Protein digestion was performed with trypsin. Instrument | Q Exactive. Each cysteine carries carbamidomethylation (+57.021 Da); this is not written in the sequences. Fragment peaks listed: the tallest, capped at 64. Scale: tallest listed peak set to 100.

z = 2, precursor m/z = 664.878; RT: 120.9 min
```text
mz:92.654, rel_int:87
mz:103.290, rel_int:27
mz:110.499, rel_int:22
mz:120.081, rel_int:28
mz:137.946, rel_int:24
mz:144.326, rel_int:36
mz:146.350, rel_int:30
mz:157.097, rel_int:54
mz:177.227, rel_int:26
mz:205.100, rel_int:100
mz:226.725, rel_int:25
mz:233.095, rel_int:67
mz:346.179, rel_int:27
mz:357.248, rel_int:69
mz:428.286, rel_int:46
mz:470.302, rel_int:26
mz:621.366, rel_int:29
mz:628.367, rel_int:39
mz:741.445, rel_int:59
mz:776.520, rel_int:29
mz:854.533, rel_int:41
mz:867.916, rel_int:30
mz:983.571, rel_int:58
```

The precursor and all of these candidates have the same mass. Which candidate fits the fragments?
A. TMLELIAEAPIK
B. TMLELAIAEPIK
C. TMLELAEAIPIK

A, TMLELIAEAPIK. Matched b and y ion counts: 8 for A, 6 for B and 6 for C.

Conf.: 99%
Explained peaks:
205.100,a2
233.095,b2
346.179,b3
357.248,y3
428.286,y4
628.367,y6
741.445,y7
854.533,y8
983.571,y9